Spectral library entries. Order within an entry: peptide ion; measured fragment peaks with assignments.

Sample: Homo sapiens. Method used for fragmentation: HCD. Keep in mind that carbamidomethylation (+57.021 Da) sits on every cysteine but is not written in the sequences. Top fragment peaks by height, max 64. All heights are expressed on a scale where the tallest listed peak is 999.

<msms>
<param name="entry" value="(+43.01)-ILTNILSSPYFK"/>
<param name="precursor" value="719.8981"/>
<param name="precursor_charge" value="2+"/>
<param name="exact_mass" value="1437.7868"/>
<peak_mz>129.1019 841.4437 157.0968 554.2957 120.0805 270.1801 728.3578 136.0755 294.1798 641.3241 123.0804 267.1567 199.1800 1169.6135 329.1805 211.1428 216.0970 147.1125 197.1278 311.1707 175.1184 353.2167 169.0851 130.0860 598.3481 187.1432 954.5113 228.1335 121.1011 555.2884 173.1279 1068.5652 133.0647 141.1017 201.1229 242.1483 312.1535 171.1125 1282.7050 215.1390 282.1797 169.1332 878.4719 183.1488 143.1173 485.2701 1069.5837 169.0977 793.4690 298.1774 877.4915 442.2646 227.1745 159.0908 749.4193 467.2605 310.2114 1023.5604 185.1640 141.0909 185.1280 724.3822 227.1255 325.1934</peak_mz>
<height>999 969 937 934 725 640 555 550 494 430 405 382 364 339 336 335 334 320 318 316 314 309 299 292 287 270 265 245 243 230 161 154 151 150 144 143 127 120 118 117 115 114 113 111 111 110 107 105 105 105 104 103 102 102 100 98 96 93 88 87 87 86 86 83</height>
<ion>"a1" "y7" "b1" "y4" "imm(F)" "b2" "y6" "imm(Y)" "y2" "y5" "" "" "int IL-28" "y10" "int LTN" "" "int TN" "y1" "int LT-18" "int LTN-18" "" "b3-18" "" "y1-17" "b5" "int LT-28" "" "int NI" "" "" "int LS-28" "y9" "" "" "int LS" "" "" "" "y11" "int LT" "" "" "" "" "" "b4" "" "" "" "" "" "int LTNI" "int IL" "" "" "b4-18" "" "" "" "" "" "" "" ""</ion>
</msms>
Estimated confidence: high, 99%